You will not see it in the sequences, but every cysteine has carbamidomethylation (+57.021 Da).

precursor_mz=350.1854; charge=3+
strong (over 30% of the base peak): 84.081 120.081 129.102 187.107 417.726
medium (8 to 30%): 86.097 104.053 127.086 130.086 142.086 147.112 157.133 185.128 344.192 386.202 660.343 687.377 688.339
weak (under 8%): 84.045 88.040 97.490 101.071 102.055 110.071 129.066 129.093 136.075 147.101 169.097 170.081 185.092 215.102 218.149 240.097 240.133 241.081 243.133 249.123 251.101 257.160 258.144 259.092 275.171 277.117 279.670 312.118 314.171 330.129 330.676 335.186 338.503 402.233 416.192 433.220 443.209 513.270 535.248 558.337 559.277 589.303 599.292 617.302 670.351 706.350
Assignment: DVFERPSAK, confident, 99%
Formula: C46H73N13O15 | Calculated monoisotopic mass: 1047.5349 Da | Error: -0.5 ppm | Explained intensity: 65% | Neutral mass: 1047.534 Da
Assignments:
- 147.112: y1
- 218.149: y2
- 402.233: y4
- 558.337: y5
- 279.670: y5²⁺
- 687.377: y6
- 344.192: y6²⁺
- 417.726: y7²⁺
- 215.102: b2
- 129.102: y1-H2O
- 130.086: y1-NH3
- 670.351: y6-NH3
- 335.186: y6-H2O²⁺
- 443.209: b8-NH3²⁺
- 88.040: a1
- 187.107: a2
- 185.092: PS internal
- 249.123: FE-CO internal
- 277.117: FE internal
- 433.220: FER internal
- 84.045: imm E-H2O
- 84.081: imm K-NH3
- 102.055: imm E
- 120.081: imm F

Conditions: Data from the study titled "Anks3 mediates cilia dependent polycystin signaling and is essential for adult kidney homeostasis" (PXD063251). This sample is of Mus musculus origin. The peptides result from digestion with trypsin. Data were collected on Q Exactive Plus.